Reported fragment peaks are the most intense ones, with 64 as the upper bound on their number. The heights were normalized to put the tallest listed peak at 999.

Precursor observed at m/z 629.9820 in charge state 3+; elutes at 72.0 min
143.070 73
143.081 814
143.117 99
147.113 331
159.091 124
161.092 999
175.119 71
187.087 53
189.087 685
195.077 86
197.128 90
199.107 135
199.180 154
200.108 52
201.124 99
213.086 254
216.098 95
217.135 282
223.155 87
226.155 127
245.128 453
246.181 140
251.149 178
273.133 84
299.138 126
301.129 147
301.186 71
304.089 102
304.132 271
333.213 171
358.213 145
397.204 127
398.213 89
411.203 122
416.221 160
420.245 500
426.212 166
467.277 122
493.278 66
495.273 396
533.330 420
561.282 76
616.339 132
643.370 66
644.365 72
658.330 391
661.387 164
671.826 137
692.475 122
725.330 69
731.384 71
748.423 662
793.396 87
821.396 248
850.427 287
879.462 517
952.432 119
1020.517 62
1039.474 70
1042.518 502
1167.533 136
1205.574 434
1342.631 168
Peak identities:
- 147.113: y1
- 246.181: y2
- 333.213: y3
- 420.245: y4
- 533.330: y5
- 661.387: y6
- 748.423: y7
- 879.462: y8
- 1042.518: y9
- 671.826: y11^2
- 850.427: y14^2
- 189.087: b2
- 643.370: y6-18
- 644.365: y6-17
- 793.396: y13-17^2
- 161.092: a2
- 199.107: int. TP
- 201.124: int. IS
- 216.098: int. SQ
- 217.135: int. PF-28
- 223.155: int. LH-28
- 245.128: int. PF
- 251.149: int. LH
- 273.133: int. HY-28
- 301.129: int. HY
- 358.213: int. PFL
- 495.273: int. PFLH
- 561.282: int. FLHY
- 658.330: int. PFLHY
- 821.396: int. PFLHYY
Putative IDs:
#1 STPFLHYYMSQISSVK - 99%
PTMs: none
Elemental formula: C87H130N20O25S
Monoisotopic mass: 1886.9237 Da
Precursor error: +0.3 ppm
Matched intensity: 64%
Bonds covered: 11 of 15
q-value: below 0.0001
Source protein: Retinoic acid receptor responder (Tazarotene induced) 1 (RARRES1, Q0P5D6)
Species: Bos taurus
Precursor neutral mass: 1886.924 Da
Stretches of unproven order: S1-T2, P3-L5, H6-Y7

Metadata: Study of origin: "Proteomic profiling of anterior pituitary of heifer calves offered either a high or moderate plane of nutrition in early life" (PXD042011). In terms of species, the sample is from Bos taurus. The sample: material: anterior pituitary; time: 21 weeks of age. Protease: trypsin. Instrument used: Q Exactive HF. Fragmentation used: HCD.